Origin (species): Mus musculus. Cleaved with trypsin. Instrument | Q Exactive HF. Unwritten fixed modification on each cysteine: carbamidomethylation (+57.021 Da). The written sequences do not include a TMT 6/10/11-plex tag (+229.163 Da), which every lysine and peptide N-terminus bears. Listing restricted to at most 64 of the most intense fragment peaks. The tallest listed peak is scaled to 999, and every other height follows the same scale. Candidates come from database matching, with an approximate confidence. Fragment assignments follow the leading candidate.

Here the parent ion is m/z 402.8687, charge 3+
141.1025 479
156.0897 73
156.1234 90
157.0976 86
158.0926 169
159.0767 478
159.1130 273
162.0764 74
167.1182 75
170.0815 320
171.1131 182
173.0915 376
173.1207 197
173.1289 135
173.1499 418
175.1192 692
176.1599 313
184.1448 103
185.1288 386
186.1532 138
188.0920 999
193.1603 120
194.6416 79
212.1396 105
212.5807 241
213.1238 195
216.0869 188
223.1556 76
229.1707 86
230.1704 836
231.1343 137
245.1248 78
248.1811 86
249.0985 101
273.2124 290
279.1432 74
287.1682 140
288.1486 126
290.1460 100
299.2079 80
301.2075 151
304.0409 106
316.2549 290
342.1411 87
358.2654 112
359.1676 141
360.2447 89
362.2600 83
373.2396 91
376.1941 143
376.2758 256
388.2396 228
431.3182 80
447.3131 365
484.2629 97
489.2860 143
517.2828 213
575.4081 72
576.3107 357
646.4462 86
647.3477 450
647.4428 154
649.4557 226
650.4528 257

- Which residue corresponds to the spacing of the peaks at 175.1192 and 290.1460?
  The observed gap, 115.0268, agrees with the residue mass of aspartate (D), 115.0269.

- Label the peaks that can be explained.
  y_1 +R at 175.1192 | y_2 +D at 290.1460 | y_4^2+ +ER at 288.1486 | b_1 +A at 301.2075 | b_2 +S at 388.2396 | b_3 +E at 517.2828 | y_1-NH3 at 158.0926 | y_4-H2O^2+ at 279.1432 | a_1 at 273.2124 | a_2 at 360.2447 | a_3 at 489.2860 | cleaved tag at 230.1704

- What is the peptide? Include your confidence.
  * ASEDERDR (prob. 0.98)

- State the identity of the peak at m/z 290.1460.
  The ion y_2 gives the peak at m/z 290.1460; it corresponds to the last 2 residues (DR), charge 1+.